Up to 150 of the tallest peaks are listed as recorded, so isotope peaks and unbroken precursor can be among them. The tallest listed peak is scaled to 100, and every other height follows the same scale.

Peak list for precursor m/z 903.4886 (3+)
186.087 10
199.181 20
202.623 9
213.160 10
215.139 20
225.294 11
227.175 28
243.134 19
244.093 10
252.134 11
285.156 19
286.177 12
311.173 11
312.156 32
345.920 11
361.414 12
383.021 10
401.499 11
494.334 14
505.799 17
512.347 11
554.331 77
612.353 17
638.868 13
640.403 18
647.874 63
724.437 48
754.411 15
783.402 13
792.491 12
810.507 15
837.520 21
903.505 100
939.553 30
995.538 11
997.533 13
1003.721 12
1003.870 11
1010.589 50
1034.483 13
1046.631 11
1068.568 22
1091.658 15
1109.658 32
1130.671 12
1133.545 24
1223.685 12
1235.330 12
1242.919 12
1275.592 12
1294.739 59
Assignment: ILQDQFSSDVPATINELLGLPGVGPK 60%
Observed mass: 2707.444 Da
Peaks accounted for: a2 = 199.181, b2 = 227.175, internal-ATI = 286.177, internal-PGVG = 311.173, internal-DVP = 312.156, y6 = 554.331, y8 = 724.437, y9 = 837.520, b9 = 1034.483, b10 = 1133.545

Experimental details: The sample was prepared from Saccharomyces cerevisiae. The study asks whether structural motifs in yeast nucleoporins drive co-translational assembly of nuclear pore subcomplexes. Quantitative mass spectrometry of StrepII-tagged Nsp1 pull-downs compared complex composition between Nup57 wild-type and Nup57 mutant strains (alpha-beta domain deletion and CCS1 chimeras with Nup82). Experimental condition: material: affinity pull-down eluate. Protease used: trypsin. The peptides were measured on Orbitrap Fusion Lumos. The peak lists were processed by MaxQuant, which moves fragments of known charge to their 1+ m/z.